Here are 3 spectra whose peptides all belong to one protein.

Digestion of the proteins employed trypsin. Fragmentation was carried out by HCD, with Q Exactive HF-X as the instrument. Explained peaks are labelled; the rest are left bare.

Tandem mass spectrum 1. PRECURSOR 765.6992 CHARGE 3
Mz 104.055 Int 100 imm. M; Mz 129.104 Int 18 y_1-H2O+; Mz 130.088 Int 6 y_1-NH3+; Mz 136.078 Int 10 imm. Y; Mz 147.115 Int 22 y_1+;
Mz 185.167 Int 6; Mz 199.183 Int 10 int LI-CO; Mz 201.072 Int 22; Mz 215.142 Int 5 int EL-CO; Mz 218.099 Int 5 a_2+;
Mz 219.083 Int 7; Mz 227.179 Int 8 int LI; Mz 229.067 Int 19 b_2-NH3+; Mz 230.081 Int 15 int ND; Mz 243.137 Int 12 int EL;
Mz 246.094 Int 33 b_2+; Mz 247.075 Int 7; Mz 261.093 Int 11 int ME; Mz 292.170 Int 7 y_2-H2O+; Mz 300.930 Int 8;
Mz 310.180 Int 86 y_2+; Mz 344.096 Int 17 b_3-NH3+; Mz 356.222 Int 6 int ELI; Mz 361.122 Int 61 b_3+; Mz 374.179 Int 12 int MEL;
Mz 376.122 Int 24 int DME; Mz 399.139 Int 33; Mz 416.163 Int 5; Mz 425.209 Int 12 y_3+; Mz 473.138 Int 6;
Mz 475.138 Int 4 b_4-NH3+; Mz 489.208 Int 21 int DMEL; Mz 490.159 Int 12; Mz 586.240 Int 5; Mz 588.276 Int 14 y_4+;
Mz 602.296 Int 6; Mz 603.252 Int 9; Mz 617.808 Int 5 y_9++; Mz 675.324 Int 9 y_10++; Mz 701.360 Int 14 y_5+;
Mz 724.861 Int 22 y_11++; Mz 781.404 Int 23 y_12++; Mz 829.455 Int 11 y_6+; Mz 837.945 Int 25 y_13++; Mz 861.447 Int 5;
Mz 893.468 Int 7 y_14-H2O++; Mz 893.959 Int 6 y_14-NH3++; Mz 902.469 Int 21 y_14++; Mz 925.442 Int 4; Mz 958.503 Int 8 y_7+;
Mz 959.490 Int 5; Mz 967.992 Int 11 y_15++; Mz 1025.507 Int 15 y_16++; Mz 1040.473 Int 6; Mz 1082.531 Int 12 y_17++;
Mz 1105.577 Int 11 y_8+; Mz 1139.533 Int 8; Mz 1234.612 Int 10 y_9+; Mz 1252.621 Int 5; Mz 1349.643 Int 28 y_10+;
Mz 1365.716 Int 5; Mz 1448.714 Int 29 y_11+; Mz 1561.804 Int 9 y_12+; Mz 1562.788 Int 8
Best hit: MNDMELIVDEFEKLYDYK
Chance of being right: 0.99
Next best: -

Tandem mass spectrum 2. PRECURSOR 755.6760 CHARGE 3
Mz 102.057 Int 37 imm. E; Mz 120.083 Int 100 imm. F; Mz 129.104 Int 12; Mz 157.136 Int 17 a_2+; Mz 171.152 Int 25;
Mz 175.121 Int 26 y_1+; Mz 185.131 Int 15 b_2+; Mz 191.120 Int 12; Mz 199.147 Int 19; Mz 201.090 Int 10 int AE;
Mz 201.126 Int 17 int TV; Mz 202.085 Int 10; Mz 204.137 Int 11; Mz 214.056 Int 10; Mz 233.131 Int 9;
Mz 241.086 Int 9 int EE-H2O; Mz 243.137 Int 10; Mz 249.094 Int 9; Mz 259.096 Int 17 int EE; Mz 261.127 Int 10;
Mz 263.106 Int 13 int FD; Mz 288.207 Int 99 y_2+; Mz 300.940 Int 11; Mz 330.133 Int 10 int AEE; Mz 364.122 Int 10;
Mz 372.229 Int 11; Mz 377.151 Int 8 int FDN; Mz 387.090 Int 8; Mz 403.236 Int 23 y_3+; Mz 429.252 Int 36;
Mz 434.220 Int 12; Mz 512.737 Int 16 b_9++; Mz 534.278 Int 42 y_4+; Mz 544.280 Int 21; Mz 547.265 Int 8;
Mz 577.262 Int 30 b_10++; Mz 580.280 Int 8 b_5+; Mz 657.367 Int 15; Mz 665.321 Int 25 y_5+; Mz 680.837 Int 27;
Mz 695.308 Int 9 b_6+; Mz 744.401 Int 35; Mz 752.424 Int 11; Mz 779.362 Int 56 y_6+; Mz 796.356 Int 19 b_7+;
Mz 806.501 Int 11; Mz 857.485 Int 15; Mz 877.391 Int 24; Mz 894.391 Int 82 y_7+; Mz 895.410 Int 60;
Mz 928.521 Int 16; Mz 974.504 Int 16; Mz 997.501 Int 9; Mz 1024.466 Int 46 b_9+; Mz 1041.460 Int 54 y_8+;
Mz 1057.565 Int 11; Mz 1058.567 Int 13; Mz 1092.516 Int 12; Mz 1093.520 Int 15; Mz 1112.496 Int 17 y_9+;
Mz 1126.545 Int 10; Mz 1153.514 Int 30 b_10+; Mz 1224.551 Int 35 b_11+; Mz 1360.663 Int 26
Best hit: LAEEHDTVEEAFDNMMDIR
Chance of being right: 0.99
Next best: -
Probable second peptide in the scan: TM(ox)DIGGDKELPYLTLPHEMNPFLGYR, 4+, precursor 756.63. Ions: 249.09 b_2+ | 364.12 b_3+ | 997.50 y_8+ | 1126.55 y_9+ | 1360.66 y_11+

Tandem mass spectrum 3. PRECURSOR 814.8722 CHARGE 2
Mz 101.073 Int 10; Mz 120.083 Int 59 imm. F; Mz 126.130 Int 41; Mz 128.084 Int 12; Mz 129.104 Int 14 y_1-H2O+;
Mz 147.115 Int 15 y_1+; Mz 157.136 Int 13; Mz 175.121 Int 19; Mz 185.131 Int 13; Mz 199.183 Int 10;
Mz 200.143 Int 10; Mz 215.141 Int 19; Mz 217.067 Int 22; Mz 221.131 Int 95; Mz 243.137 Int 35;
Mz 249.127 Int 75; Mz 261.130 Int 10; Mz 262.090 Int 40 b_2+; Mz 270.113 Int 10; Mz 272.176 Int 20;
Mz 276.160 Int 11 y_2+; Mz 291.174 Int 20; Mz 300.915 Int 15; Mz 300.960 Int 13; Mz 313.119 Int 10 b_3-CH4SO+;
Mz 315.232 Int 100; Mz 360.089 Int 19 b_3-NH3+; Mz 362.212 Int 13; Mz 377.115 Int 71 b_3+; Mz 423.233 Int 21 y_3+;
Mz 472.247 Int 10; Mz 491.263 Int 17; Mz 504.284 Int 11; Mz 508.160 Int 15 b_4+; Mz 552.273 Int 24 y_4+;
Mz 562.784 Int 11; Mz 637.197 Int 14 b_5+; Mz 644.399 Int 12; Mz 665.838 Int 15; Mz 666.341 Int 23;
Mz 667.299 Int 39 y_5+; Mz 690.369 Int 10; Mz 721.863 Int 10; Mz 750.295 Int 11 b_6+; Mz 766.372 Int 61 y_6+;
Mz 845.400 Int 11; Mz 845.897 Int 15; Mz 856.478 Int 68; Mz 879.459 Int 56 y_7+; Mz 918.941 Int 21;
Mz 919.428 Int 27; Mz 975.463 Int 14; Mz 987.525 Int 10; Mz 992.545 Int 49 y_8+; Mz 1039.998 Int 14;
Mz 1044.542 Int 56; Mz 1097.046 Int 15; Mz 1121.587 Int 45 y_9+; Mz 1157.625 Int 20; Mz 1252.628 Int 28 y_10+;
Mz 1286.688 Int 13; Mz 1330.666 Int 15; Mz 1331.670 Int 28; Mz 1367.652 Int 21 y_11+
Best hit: M(ox)NDMELIVDEFEK
Chance of being right: 0.99
Next best: -
Probable second peptide in the scan: ALGTELGMPDALVWR, 2+, precursor 814.94. Ions: 175.12 y_1+ | 185.13 b_2+ | 472.25 b_5+ | 644.40 y_5+ | 856.48 y_7+ | 987.53 y_8+ | 1044.54 y_9+ | 1157.63 y_10+

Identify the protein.
ATP synthase subunit delta (atpH, A0AAW9K4M0, Carnobacterium maltaromaticum).

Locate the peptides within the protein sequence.
LAEEHDTVEEAFDNMMDIR (19-37), MNDMELIVDEFEK (88-100), MNDMELIVDEFEKLYDYK (88-105).

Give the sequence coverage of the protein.
Coverage by residue: 37 of 180 (21%).